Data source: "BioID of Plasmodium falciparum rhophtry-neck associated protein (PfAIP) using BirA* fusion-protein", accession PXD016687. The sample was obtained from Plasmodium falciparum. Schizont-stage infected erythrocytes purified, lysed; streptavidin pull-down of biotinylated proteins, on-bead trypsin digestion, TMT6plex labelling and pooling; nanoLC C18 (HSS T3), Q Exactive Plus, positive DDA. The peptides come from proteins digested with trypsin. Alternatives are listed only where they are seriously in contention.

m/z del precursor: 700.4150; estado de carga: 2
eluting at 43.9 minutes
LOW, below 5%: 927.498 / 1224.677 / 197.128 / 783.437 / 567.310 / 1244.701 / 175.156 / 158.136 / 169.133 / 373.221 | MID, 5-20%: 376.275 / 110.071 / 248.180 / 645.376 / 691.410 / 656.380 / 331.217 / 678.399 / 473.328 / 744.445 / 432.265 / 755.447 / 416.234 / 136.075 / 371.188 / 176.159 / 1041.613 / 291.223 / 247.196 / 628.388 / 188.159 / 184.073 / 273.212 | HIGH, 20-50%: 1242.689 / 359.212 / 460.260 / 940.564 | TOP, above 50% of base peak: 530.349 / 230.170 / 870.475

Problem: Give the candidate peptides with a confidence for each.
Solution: [TMT6plex]-ETPVVDGPK[TMT6plex] (confidence 0.99)

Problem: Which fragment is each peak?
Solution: 376.28 y1, 473.33 y2, 530.35 y3, 645.38 y4, 744.45 y5, 940.56 y7, 1041.61 y8, 359.21 b1, 460.26 b2, 656.38 b4, 755.45 b5, 870.48 b6, 927.50 b7, 331.22 a1, 432.27 a2, 628.39 a4, 691.41 prec-H2O++, 169.13 internal PV-CO, 197.13 internal PV, 230.17 cleaved tag

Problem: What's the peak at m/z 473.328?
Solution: The ion y2 accounts for m/z 473.328: the last 2 residues (PK), charge 1+.